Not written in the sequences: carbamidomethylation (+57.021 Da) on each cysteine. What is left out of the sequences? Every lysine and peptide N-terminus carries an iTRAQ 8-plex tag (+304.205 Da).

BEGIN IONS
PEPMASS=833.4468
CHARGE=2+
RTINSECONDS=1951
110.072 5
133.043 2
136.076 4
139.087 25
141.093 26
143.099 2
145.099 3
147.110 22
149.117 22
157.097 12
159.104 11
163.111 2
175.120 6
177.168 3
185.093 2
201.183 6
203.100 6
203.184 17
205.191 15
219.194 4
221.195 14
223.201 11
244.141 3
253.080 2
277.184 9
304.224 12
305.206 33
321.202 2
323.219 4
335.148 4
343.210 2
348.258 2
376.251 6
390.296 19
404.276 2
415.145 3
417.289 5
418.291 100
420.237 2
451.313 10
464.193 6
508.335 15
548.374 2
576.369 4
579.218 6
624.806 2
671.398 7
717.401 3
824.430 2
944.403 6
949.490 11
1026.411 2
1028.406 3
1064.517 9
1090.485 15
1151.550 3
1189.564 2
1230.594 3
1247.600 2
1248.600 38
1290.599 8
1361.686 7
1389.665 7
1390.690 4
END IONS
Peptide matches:
#1 IPSN(+0.98)DYYGK: 0.99
Chemical formula: C62[13C]14H116N16[15N]2O23
Monoisotopic mass: 1664.8871 Da
Precursor mass error: -4.8 ppm
Bonds covered: 7 of 8
Organism: Penaeus vannamei
Order taken from the database: D5-Y6
Fragment matches: 136.076 imm(Y); 390.296 a1; 415.145 int. PSN(+0.98)D; 418.291 b1; 451.313 y1; 508.335 y2; 624.806 y8 2+; 671.398 y3; 717.401 b4; 824.430 precursor-H2O 2+; 949.490 y5; 1064.517 y6; 1151.550 y7; 1230.594 y8-H2O; 1248.600 y8

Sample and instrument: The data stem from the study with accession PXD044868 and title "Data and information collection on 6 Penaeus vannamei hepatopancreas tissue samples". Biological source: Penaeus vannamei. Experimental condition: material: hepatopancreas; treatment: white spot syndrome virus infection; time: 12 h post infection. The digestion used trypsin. Recorded on Q Exactive HF.